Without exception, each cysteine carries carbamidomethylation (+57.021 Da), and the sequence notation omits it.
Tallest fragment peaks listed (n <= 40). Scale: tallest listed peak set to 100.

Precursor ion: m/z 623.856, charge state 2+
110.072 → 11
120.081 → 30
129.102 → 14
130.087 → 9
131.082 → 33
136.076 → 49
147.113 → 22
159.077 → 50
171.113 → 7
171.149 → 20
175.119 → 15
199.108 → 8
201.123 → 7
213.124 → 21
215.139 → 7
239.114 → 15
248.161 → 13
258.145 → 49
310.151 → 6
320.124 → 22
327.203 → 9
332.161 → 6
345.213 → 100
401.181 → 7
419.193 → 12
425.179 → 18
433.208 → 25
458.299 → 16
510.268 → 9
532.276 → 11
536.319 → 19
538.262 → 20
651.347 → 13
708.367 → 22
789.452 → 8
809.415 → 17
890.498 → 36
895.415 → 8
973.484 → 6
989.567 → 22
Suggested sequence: SAVVTW[Dioxidation]LLPTK [fairly confident]
Backbone bonds with an ion: 8 of 10
Protein: GATA zinc finger domain-containing protein 1 (LOC126911372, A0A2H1V667)
Species: Spodoptera frugiperda
Measured neutral mass: 1245.697 Da
Stretches of unproven order: S1-A2, W6-L7
Assignments: y1-H2O 129.102 | y1-NH3 130.087 | a2 131.082 | y1 147.113 | b2 159.077 | AV internal 171.113 | PT internal 199.108 | VT internal 201.123 | y2 248.161 | b3 258.145 | TW[Dioxidation] internal 320.124 | y3-H2O 327.203 | W[Dioxidation]L internal 332.161 | y3 345.213 | VTW[Dioxidation]-H2O internal 401.181 | VTW[Dioxidation] internal 419.193 | TW[Dioxidation]L internal 433.208 | y4 458.299 | VTW[Dioxidation]L internal 532.276 | y6 789.452 | y7 890.498 | y8 989.567

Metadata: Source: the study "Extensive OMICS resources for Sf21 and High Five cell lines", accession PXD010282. The study covers Spodoptera frugiperda and Trichoplusia ni. The sample: strain: Sf21; material: cells; extract: tryptic peptides, high pH reversed-phase prefractionated; method: MaxQuant Andromeda peak list, HCD FTMS. Protease used: trypsin. Processing: isotope clusters collapsed and converted to charge 1; other peaks left as measured.